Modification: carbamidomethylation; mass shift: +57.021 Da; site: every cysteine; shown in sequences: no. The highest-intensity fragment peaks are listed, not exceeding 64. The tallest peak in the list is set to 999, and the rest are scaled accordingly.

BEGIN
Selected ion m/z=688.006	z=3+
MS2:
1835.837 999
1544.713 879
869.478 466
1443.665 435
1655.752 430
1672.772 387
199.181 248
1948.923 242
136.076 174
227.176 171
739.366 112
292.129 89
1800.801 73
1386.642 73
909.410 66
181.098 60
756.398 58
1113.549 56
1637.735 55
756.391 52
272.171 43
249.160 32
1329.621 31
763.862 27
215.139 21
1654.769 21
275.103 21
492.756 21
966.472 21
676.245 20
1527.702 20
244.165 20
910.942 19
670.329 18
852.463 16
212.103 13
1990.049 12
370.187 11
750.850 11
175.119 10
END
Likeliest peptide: ILYQTGGSEEDLPACRPR
Reliability: 99%
Monoisotopic mass: 2060.9949 Da | Protein: Protein giant-lens (LOC113503612, A0A7E5WL41) | Location: 59-76 | Precursor neutral mass: 2060.996 Da
Identified fragments:
y16	1835.837
y14	1544.713
y7	869.478
y13	1443.665
y15-17	1655.752
y15	1672.772
a2	199.181
y17	1948.923
imm Y	136.076
b2	227.176
y6-17	739.366
int(YQ)	292.129
y12	1386.642
y16-18^2	909.410
y9	1113.549
y6	756.391
y2	272.171
y11	1329.621
y14-18^2	763.862
y15-18	1654.769
y8^2	492.756
y6-17^2	370.187
y1	175.119

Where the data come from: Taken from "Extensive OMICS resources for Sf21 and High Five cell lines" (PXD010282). Species in the dataset: Spodoptera frugiperda and Trichoplusia ni. Sample conditions: strain: High Five; material: cells; extract: tryptic peptides, high pH reversed-phase prefractionated; method: MaxQuant Andromeda peak list, HCD FTMS. Cleaved with trypsin. Fragment m/z values are singly charged equivalents where a charge could be assigned, and as recorded otherwise.